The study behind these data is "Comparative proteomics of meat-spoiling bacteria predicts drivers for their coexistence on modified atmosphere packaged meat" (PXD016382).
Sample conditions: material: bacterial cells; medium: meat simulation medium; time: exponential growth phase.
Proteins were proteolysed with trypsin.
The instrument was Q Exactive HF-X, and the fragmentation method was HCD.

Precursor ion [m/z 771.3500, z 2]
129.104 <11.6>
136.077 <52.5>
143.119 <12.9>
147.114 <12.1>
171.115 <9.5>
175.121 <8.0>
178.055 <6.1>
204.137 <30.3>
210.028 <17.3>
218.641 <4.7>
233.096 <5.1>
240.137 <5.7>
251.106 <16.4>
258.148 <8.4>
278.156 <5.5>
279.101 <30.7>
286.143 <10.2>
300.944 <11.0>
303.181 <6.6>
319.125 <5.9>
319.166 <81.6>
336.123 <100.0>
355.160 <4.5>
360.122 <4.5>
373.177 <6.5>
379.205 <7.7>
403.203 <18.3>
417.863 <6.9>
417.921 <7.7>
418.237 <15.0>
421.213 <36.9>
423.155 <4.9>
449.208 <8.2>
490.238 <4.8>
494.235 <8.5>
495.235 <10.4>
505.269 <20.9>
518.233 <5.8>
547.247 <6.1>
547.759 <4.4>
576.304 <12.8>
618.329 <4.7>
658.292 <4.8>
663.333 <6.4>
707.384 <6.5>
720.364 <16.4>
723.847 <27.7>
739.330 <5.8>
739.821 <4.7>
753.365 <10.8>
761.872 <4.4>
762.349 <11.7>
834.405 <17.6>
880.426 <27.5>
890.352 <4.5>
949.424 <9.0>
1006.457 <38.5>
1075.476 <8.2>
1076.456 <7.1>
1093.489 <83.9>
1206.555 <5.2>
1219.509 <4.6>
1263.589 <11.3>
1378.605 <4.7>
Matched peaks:
ion	m/z
y1	147.114
y2	204.137
y3	319.166
y4	418.237
y5	505.269
y6	576.304
y7	663.333
y8	720.364
y9	834.405
y10	949.424
y11	1006.457
y12	1093.489
y12²⁺	547.247
y14	1263.589
y15	1378.605
b2	279.101
b3	336.123
b4	449.208
y1-H2O	129.104
y12-H2O	1075.476
y12-NH3	1076.456
b5-H2O	518.233
a2	251.106
a4	421.213
precursor-H2O²⁺	762.349
int. GL-CO	143.119
int. GL	171.115
int. GLS-H2O	240.137
int. GLS	258.148
int. DGL	286.143
int. DGLS	373.177
imm(Y)	136.077
Assignment: YDGLSGDNGSASVN[+0.9840]GK, probability 99%
Modified residues: deamidation on N14
Theoretical neutral mass: 1540.6641 Da
Matched intensity: 73%
Cleavages seen: 15 of 15
Neutral mass: 1540.685 Da
Residues the ladder does not order: none